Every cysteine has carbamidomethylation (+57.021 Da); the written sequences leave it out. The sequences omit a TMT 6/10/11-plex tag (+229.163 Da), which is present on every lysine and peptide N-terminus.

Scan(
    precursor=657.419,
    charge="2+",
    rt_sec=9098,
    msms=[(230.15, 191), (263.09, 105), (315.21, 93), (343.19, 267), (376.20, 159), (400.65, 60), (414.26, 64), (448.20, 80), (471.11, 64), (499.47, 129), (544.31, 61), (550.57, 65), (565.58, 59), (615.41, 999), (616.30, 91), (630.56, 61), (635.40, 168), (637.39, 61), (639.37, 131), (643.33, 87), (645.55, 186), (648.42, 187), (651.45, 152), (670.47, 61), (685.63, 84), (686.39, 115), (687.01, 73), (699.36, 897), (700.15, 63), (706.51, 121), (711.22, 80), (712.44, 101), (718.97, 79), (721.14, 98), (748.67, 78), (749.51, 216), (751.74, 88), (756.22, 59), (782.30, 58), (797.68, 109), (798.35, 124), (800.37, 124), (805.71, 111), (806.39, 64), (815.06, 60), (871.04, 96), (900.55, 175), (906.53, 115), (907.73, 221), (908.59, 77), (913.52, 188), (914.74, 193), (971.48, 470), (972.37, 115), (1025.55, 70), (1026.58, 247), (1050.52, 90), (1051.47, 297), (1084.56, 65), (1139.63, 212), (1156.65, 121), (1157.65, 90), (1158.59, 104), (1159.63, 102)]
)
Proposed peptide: LAGIDTLLIR [99%]
PTMs: only the fixed ones | Elemental formula: C57[13C]4H109N14[15N]O16 | Share of listed intensity explained: 45% | Backbone bonds with an ion: 8 of 9 | From protein: Basement membrane-specific heparan sulfate proteoglycan core protein (HSPG2, P98160) | Position in protein: 1081-1090 | Taxon: Homo sapiens | Termini: one end was not made by the enzyme
What each peak is:
ion	m/z
a1	315.21
b1	343.19
b2	414.26
b3	471.11
y5	615.41
y5 13C	616.30
prec-H2O++	648.42
b5	699.36
b6-H2O	782.30
b6	800.37
y8	900.55
b7	913.52
y9	971.48
y9 13C	972.37
b8	1026.58
b9	1139.63

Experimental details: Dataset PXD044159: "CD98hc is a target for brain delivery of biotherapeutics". Sample organism: Homo sapiens. Peptides were produced with trypsin as the protease. The instrument was Orbitrap Fusion, and the fragmentation method was CID. MS2 resolution: low (0.5 m/z tolerance).